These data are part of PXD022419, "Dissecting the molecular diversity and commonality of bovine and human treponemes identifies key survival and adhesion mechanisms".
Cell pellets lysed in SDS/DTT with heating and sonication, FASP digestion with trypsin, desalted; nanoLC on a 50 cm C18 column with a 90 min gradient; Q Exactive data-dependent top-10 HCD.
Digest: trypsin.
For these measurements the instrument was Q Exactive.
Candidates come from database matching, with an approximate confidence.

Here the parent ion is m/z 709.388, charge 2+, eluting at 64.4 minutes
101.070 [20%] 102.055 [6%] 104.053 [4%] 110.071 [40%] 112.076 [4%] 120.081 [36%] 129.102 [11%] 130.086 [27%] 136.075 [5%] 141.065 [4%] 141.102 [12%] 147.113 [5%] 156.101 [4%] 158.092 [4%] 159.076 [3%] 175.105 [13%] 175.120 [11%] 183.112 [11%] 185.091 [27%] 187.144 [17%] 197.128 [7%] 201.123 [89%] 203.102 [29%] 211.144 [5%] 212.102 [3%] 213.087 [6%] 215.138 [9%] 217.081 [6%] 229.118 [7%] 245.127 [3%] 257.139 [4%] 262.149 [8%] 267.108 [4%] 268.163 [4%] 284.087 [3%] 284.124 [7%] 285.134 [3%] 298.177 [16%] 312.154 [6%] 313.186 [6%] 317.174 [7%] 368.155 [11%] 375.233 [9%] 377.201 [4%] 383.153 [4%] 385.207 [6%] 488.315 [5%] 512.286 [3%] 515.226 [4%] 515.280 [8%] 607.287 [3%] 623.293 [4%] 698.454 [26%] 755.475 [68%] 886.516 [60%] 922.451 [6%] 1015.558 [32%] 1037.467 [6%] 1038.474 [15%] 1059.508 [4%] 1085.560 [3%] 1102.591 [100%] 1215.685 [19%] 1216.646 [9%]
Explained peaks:
175.120: y1 +R
262.149: y2 +S
375.233: y3 +L
488.315: y4 +L
698.454: y6 +PL
755.475: y7 +G
886.516: y8 +M
1015.558: y9 +E
1102.591: y10 +S
1215.685: y11 +I
203.102: b2 +TT
158.092: y1-17
245.127: y2-17
1085.560: y10-17
185.091: b2-18
298.177: b3-18
385.207: b4-18
175.105: a2
183.112: internal IS-18
187.144: internal TI-28
197.128: internal TI-18
201.123: internal IS
211.144: internal PL
215.138: internal TI
217.081: internal SE
268.163: internal GPL
102.055: E immonium
104.053: M immonium
Rank 1: TTISEMGPLLLSR
Est. probability: 99%
Other possibilities: none
Formula: C61H108N16O20S
Protein: Helicase HerA-like C-terminal domain-containing protein (HMPREF9195_00326, A0AA87NRK9)
Location: 109-121
Precursor neutral mass: 1416.761 Da